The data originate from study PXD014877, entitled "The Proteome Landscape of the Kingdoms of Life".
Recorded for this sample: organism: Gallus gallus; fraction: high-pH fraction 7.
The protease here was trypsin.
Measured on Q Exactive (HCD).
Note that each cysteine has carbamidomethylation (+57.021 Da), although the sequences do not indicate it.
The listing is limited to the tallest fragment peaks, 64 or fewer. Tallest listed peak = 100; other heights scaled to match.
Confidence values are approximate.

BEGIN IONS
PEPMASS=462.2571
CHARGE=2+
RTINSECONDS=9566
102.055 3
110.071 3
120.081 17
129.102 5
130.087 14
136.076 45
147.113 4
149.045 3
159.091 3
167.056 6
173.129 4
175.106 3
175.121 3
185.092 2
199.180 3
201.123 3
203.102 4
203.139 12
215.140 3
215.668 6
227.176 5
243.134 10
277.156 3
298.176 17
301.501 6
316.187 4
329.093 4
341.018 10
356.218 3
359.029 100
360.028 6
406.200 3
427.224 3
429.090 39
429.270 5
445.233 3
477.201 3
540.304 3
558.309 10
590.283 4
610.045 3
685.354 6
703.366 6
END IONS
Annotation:
m/z 102.06: immonium E
m/z 136.08: immonium Y
m/z 175.11: a2+
m/z 185.09: b2-H2O+
m/z 203.10: b2+
m/z 203.14: y2+
m/z 298.18: b3-H2O+
m/z 316.19: b3+
m/z 356.22: internal LIE
m/z 429.27: b4+
m/z 540.30: b5-H2O+
m/z 558.31: b5+
m/z 703.37: b6-H2O+
Call: TTLIEYLA 0.99
PTMs: none; Calculated monoisotopic mass: 922.5011 Da; Mass error: -1.6 ppm; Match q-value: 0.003; Measured neutral mass: 922.500 Da; Order not fixed by the main ion series: L7-A8